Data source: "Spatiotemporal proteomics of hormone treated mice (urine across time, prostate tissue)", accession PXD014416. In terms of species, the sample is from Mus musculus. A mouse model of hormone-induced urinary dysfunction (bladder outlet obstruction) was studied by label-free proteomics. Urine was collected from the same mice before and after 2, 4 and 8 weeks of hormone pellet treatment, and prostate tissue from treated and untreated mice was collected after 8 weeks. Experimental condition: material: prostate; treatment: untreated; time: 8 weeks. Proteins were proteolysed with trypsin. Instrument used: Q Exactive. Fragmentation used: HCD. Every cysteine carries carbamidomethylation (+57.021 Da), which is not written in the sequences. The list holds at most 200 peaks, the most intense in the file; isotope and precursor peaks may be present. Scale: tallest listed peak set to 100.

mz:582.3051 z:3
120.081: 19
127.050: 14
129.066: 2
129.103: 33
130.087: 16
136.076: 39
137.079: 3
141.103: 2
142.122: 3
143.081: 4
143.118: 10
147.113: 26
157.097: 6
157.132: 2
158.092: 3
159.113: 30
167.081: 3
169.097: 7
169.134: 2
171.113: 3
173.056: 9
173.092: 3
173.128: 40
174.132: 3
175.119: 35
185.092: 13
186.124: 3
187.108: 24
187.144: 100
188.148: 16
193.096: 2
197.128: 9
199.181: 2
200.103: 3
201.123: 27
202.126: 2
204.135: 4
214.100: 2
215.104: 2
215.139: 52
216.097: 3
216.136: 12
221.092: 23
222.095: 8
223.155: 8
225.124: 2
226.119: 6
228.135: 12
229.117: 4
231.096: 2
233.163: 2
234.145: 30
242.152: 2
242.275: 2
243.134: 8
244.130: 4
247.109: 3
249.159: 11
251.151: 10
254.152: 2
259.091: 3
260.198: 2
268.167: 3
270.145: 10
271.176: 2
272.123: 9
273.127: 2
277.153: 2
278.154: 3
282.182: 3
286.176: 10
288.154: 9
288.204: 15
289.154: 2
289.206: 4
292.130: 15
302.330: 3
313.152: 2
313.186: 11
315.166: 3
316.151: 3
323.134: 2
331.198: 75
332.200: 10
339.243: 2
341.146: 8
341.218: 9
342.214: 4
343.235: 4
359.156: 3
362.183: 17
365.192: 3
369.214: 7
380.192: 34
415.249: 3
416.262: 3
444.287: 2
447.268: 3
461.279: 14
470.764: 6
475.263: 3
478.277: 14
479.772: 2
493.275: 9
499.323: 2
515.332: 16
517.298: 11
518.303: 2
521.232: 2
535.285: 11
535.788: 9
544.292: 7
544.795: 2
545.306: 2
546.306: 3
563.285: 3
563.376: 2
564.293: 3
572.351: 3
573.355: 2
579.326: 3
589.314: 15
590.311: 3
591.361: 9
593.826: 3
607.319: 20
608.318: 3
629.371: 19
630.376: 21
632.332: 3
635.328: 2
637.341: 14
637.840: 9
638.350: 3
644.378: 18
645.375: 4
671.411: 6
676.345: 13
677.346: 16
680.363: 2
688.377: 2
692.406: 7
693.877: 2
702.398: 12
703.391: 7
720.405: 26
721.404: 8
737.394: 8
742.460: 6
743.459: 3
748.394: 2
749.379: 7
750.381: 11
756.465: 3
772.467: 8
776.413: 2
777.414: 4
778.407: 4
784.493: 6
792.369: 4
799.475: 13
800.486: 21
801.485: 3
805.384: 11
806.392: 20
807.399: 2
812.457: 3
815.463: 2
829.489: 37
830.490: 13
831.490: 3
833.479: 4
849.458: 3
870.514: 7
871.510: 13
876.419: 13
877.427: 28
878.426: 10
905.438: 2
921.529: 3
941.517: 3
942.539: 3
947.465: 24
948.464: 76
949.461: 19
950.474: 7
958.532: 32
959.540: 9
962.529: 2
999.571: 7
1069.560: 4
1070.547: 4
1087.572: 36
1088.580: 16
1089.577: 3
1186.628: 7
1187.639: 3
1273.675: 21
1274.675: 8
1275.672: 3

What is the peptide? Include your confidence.
#1 GDVSISVEEGKENLLR	99%

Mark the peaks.
y7 829.489, y9 1087.572, y1 175.119, y8 958.532, y11 1273.675, y5 644.378, y9 iso1 1088.580, y4 515.332, y2 288.204, y11++ 637.341, y7 iso1 830.490, y9-H2O++ 535.285, y8 iso1 959.540, y11++ iso1 637.840, b3 272.123, b2 173.056, y9-H2O++ iso1 535.788, b4-H2O 341.146, y11 iso1 1274.675, y13++ 737.394, y6 772.467, y9++ 544.292, y8-H2O++ 470.764, y9-H2O 1069.560, y5 iso1 645.375, a3 244.130, y9-NH3 1070.547, y2 iso1 289.206, y10++ 593.826, y11 iso2 1275.672, y7++ 415.249, y9 iso2 1089.577, b4 359.156, y1-NH3 158.092, y7 iso2 831.490, y7-NH3 812.457, y8++ 479.772, y12++ 693.877, y2-NH3 271.176, y9++ iso1 544.795, b3 iso1 273.127
Another precursor seems to contribute: ELHINLIPSK, charge 2, m/z 582.34; its peaks: y1 147.113, y2 234.145, b2 243.134, y3 331.198, b3 380.192, b4 493.275, b5 607.319, y6 671.411, b6 720.405, y7 784.493